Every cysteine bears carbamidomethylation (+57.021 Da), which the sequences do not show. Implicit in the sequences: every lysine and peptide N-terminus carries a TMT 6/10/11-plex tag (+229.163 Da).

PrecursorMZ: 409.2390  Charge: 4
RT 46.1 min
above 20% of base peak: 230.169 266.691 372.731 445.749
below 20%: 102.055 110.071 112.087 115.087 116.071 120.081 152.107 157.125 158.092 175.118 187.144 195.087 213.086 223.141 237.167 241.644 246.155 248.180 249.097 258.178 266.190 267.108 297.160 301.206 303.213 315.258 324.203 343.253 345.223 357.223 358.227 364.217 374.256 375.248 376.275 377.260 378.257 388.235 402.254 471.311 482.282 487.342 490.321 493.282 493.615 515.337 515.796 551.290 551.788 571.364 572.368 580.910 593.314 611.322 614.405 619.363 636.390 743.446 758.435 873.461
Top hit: LFERDPDKR
Assignment confidence: near certain
Elemental formula: C67[13C]8H122N18[15N]2O20
Mass error: -5.2 ppm
Matched intensity: 61%
Bonds covered: 8 of 8
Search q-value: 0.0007
Protein match: Protein kinase C delta type (Prkcd, P28867)
Precursor neutral mass: 1632.927 Da
Peak assignments: 266.69 (y2²⁺), 230.17 (tag ion), 445.75 (b5²⁺), 372.73 (y4²⁺), 175.12 (y1), 551.79 (b7²⁺), 120.08 (imm. F), 343.25 (b1), 490.32 (b2), 388.24 (b4²⁺), 112.09 (imm. R-NH3), 158.09 (y1-NH3), 315.26 (a1), 619.36 (b3), 102.06 (imm. E), 873.46 (b5-NH3), 364.22 (y4-NH3²⁺), 258.18 (y2-NH3²⁺), 213.09 (internal DP), 758.44 (b4-NH3), 324.20 (y3²⁺)

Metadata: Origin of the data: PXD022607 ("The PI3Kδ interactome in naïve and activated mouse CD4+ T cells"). Species sampled: Mus musculus. Sample conditions: material: CD4+ T cell blasts; extract: streptavidin affinity purification; mixed: p110δ-AviTag vs control pull-down, unstimulated vs TCR-stimulated. The digestion used trypsin. The instrument in this experiment was Q Exactive Plus; ions were fragmented by HCD.